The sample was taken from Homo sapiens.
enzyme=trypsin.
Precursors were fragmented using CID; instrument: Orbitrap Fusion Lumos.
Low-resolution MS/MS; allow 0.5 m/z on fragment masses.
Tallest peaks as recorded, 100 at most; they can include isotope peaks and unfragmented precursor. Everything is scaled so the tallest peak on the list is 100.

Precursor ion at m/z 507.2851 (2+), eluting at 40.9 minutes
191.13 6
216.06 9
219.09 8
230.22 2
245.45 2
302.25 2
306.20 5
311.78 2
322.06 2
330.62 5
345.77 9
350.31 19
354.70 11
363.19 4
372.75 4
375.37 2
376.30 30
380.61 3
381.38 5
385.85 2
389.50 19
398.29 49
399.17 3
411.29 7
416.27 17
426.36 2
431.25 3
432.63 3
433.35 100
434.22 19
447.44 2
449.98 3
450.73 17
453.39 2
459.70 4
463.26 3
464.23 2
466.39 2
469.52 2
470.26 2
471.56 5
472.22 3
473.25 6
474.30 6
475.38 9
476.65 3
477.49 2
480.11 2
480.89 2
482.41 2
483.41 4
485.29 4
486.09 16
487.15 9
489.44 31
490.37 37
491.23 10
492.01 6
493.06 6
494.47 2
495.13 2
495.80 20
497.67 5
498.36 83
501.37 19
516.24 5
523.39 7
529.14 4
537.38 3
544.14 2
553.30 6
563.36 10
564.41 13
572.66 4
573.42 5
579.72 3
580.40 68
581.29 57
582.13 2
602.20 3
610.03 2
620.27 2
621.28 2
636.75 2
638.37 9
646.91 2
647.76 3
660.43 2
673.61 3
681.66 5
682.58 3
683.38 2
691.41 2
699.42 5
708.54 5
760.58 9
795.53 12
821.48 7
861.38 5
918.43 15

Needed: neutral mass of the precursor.
1012.556 Da = 2 × (m/z − 1.00728).

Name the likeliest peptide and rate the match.
AFSQFGK[TMT6plex]
Confidence in the match: 99%

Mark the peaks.
191.13 [a2]; 219.09 [b2]; 306.20 [b3]; 354.70 [y4++]; 376.30 [y1]; 389.50 [y5-H2O++]; 398.29 [y5++]; 416.27 [b4-H2O or y2-NH3]; 433.35 [y2]; 498.36 [prec-H2O++]; 563.36 [y3-NH3 or b5-H2O]; 580.40 [y3]; 621.28 [b6-NH3]; 638.37 [b6]; 708.54 [y4]; 795.53 [y5]